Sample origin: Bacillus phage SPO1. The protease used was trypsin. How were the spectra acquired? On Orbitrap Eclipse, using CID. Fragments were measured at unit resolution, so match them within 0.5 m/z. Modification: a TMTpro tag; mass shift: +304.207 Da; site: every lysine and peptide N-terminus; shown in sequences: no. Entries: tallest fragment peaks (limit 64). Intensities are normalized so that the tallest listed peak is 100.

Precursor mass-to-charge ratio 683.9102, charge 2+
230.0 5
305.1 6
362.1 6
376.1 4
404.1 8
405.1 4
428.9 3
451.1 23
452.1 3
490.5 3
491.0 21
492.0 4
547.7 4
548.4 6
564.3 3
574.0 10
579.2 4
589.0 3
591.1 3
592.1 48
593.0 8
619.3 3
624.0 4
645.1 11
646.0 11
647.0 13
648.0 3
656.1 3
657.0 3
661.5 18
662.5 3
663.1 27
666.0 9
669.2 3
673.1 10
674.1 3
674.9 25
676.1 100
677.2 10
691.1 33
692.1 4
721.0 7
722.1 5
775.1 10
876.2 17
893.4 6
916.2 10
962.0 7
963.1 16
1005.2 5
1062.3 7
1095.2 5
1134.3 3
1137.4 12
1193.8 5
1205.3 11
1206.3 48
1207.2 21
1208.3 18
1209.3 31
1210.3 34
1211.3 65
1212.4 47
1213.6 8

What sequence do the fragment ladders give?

For the precursor at m/z 683.9102 in charge state 2+, the neutral mass is 1365.806 Da.

Reading the y ions from the C-terminus, with water plus a proton (19.018) as the start:
y1 451.1: +432.1 = K(+304.21)
y2 579.2: +128.1 = Q
y3 676.1: +96.9 = P
y4 775.1: +99.0 = V
y5 876.2: +101.1 = T
y6 1005.2: +129.0 = E
What is left from the last y ion to MH+: 361.6 = G with the terminal +304.21

b ladder from the N-terminus, baseline proton = 1.007:
b1 362.1: +361.1 = G with the terminal +304.21
b2 491.0: +128.9 = E
b3 592.1: +101.1 = T
b4 691.1: +99.0 = V
b6 916.2: +225.1 = a gap, perhaps P + Q
Delta (MH+ - H2O - last b): 432.6 = K(+304.21)

The matched sequence, GETVPQK, has a theoretical mass of 1365.811 Da.

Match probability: 99%
Identified fragments:
362.1: b1+
451.1: y1+
452.1: y1+ isotope
491.0: b2+
492.0: b2+ isotope
564.3: a3+
574.0: b3-H2O+
579.2: y2+
592.1: b3+
593.0: b3+ isotope
663.1: a4+
673.1: b4-H2O+
674.1: b4-H2O+ isotope
674.9: p-H2O++
676.1: y3+
677.2: y3+ isotope
691.1: b4+
692.1: b4+ isotope
775.1: y4+
876.2: y5+
916.2: b6+
1005.2: y6+